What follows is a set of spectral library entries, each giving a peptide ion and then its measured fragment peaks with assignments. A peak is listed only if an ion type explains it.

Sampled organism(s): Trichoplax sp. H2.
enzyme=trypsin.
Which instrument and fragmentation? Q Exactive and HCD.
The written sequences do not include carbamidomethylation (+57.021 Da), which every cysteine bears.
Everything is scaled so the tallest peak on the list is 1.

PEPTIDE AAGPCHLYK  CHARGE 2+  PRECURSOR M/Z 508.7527
[
84.0812 [0.44] = immonium K-NH3,
86.0969 [0.83] = immonium L/I,
101.0713 [0.04] = AG-CO internal,
101.1076 [0.04] = immonium K,
110.0715 [0.17] = immonium H,
115.0867 [1.00] = a2,
127.0863 [0.23] = GP-CO internal,
129.0655 [0.03] = AG internal,
129.1021 [0.87] = y1-H2O,
130.0863 [0.43] = y1-NH3,
133.0432 [0.03] = immonium C(cam),
136.0755 [0.18] = immonium Y,
143.0814 [0.66] = b2,
147.1125 [0.71] = y1,
155.0809 [0.12] = GP internal,
200.1028 [0.06] = b3,
251.1491 [0.12] = HL internal,
310.1741 [0.29] = y2,
315.1141 [0.05] = GPC internal,
395.1516 [0.04] = PCH internal,
409.2037 [0.45] = y6^2,
423.2585 [0.07] = y3,
437.7148 [0.86] = y7^2,
452.1707 [0.04] = GPCH internal,
473.2318 [0.26] = y8^2,
560.3179 [0.14] = y4,
707.3279 [0.05] = b7,
720.3526 [0.24] = y5,
817.3925 [0.11] = y6,
874.4305 [0.31] = y7
]
Conf.: 0.99

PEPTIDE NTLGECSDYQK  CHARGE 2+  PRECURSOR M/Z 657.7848
[
129.1022 [0.64] = y1-H2O,
130.0862 [0.08] = y1-NH3,
136.0756 [0.38] = immonium Y,
147.1128 [0.35] = y1,
187.1438 [0.12] = TL-CO internal,
188.1028 [0.70] = a2,
197.1281 [0.07] = TL-H2O internal,
198.0867 [0.49] = b2-H2O,
215.1386 [0.07] = TL internal,
216.0975 [1.00] = b2,
275.1717 [0.07] = y2,
311.1702 [0.29] = b3-H2O,
329.1820 [0.11] = b3,
438.2371 [0.21] = y3,
800.3163 [0.09] = y6,
986.3836 [0.75] = y8,
1099.4641 [0.27] = y9
]
Conf.: 0.99

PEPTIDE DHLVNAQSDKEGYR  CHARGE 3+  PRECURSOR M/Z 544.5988
[
136.0755 [0.09] = immonium Y,
158.0923 [0.05] = y1-NH3,
175.1189 [0.21] = y1,
185.1651 [0.11] = LV-CO internal,
186.0867 [0.06] = NA internal,
213.1595 [0.07] = LV internal,
214.1188 [0.07] = VN internal,
216.0978 [0.07] = QS internal,
225.0981 [0.38] = a2,
235.0821 [0.10] = b2-H2O,
253.0926 [1.00] = b2,
318.1602 [0.05] = y5-NH3^2,
326.6744 [0.09] = y5^2,
338.1819 [0.07] = y2,
348.1677 [0.07] = b3-H2O,
366.1768 [0.31] = b3,
395.2033 [0.20] = y3,
465.2436 [0.09] = b4,
483.2210 [0.07] = y8-NH3^2,
524.2479 [0.20] = y4,
527.2557 [0.08] = y9^2,
538.5940 [0.15] = precursor-H2O^3,
575.7609 [0.06] = y10-NH3^2,
579.2855 [0.08] = b5,
584.2725 [0.19] = y10^2,
633.8057 [0.19] = y11^2,
650.3249 [0.06] = b6,
652.3416 [0.16] = y5,
690.3495 [0.26] = y12^2,
767.3678 [0.08] = y6,
854.3996 [0.25] = y7,
982.4548 [0.09] = y8,
1167.5446 [0.07] = y10
]
Conf.: 0.99